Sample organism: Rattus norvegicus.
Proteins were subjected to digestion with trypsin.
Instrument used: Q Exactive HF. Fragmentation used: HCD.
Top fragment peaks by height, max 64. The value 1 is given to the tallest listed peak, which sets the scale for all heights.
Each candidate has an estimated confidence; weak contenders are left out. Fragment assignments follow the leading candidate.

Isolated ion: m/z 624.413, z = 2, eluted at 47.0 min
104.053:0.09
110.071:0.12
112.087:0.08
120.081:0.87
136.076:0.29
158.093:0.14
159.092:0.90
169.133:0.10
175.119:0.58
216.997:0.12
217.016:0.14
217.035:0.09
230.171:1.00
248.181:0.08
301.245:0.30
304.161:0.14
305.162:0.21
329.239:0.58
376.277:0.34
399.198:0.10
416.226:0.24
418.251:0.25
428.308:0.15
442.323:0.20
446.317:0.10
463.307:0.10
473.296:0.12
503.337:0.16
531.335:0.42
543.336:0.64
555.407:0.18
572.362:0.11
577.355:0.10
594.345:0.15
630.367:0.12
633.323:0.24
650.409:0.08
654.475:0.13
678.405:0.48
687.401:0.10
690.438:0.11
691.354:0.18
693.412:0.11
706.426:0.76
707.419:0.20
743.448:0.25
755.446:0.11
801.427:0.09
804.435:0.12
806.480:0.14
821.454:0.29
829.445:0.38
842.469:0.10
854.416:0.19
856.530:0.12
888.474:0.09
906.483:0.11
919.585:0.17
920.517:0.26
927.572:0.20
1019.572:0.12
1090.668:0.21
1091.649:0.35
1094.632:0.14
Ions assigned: 376.277 = y1 +K[+229.1629] | 463.307 = y2 +S | 594.345 = y3 +M | 693.412 = y4 +V | 919.585 = y6 +LL | 329.239 = b1 +[+229.1629]-V | 442.323 = b2 +L | 555.407 = b3 +L | 654.475 = b4 +V | 301.245 = a1 | 104.053 = imm M | 230.171 = intact tag
Potential peptides:
  [+229.1629]-VLLVMSK[+229.1629]: 0.98
Modifications: a TMT 6/10/11-plex tag on the N-terminus and a TMT 6/10/11-plex tag on K7; Elemental formula: C52[13C]8H108N10[15N]2O13S; Calculated monoisotopic mass: 1246.8089 Da
Another precursor seems to contribute: [+229.1629]-TSIFWNDVK[+229.1629]DPVSIEER [z=4] - 175.119 = y1 | 304.161 = y2 | 418.251 = b2 | 531.335 = b3 | 633.323 = y5 | 678.405 = b4 | 829.445 = y7